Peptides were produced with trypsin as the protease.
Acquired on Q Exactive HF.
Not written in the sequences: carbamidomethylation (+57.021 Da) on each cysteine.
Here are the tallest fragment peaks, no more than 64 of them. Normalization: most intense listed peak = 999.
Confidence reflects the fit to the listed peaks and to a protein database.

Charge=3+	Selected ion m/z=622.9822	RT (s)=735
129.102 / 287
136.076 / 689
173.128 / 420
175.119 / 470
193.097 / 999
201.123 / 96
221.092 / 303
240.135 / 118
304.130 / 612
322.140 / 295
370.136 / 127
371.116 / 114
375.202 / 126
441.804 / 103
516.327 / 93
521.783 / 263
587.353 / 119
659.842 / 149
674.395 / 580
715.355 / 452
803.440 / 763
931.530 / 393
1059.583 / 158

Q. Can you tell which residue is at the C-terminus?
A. R (arginine).

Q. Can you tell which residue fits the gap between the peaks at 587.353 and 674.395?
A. The peaks are 87.042 apart, matching serine (S) with residue mass 87.032.

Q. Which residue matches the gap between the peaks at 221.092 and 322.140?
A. Spacing 101.048 -> threonine (T), residue mass 101.048.

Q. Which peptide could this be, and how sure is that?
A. GYTVQGSDQKESANVKR (prob. 99%)

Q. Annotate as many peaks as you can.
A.
175.119 → y1+
516.327 → y4+
587.353 → y5+
674.395 → y6+
803.440 → y7+
931.530 → y8+
1059.583 → y9+
659.842 → y12++
221.092 → b2+
322.140 → b3+
521.783 → y9-NH3++
715.355 → y13-NH3++
304.130 → b3-H2O+
193.097 → a2+
173.128 → int. TV-CO
201.123 → int. TV
136.076 → imm. Y